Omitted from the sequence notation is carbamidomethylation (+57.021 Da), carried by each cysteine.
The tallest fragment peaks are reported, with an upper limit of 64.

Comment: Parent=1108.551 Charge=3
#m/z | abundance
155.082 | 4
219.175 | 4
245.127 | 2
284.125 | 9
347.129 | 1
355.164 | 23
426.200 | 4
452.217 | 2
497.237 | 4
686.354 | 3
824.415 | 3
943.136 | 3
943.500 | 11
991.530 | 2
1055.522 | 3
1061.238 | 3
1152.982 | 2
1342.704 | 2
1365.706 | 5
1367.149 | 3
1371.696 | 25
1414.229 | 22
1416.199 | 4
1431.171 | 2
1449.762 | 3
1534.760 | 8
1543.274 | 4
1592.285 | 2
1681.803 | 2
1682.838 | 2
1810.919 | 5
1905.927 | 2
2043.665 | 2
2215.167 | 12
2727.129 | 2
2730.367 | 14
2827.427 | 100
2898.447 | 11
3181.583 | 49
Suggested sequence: AAPGEAPPELLCLVSHFYPSGGLEVEWELR (confidence 90%)
Mods: only the fixed ones
Formula: C152H227N37O45S
Calculated mass: 3322.6332 Da
Intensity explained: 77%
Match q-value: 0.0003
Protein's organism: Homo sapiens
Stretches of unproven order: P3-E5, P8-V14, S15-F17, P19-R30
Peak identities:
internal PG	155.082
internal PGE	284.125
internal APGE	355.164
b5	426.200
internal PGEAP	452.217
b6	497.237
y12²⁺	686.354
y12	1371.696
y24²⁺	1414.229
y13	1534.760
y16	1905.927
y23	2730.367
y24	2827.427
y25	2898.447
y28	3181.583

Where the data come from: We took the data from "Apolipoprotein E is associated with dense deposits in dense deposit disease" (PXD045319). This sample is of Homo sapiens origin. Sample details: material: laser-microdissected glomeruli (FFPE kidney biopsy); clinical group: dense deposit disease. The digestion used trypsin.